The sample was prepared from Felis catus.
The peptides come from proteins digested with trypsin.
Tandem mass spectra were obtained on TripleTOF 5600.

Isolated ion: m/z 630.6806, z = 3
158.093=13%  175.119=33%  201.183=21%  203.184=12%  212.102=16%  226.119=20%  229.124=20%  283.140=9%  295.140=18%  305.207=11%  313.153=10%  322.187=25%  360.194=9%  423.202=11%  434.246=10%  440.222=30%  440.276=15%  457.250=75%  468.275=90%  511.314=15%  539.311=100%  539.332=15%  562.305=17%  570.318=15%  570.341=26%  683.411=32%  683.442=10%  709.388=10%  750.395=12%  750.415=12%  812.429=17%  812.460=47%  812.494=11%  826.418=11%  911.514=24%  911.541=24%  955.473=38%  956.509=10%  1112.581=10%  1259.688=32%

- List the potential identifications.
  1. [iTRAQ8plex]-YAPNTQVEILPQGR, probability 99%

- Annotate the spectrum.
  {"158.093": "y1-NH3", "175.119": "y1", "212.102": "int. PN", "226.119": "int. PQ", "283.140": "int. APN", "360.194": "y3", "440.222": "y4-NH3", "440.276": "a1", "457.250": "y4", "468.275": "b1", "511.314": "a2", "539.311": "b2", "562.305": "y10-NH3(2+)", "570.341": "y5", "683.411": "y6", "750.415": "b4", "812.460": "y7", "911.541": "y8"}

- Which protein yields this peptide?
  Gelsolin-like domain-containing protein (CAPG, A0ABI7W0S4), residues 352 to 365.

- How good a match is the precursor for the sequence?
  The theoretical value, m/z 630.6844, yields a relative error of -6.0 ppm.

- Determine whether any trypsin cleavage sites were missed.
  Count: 0.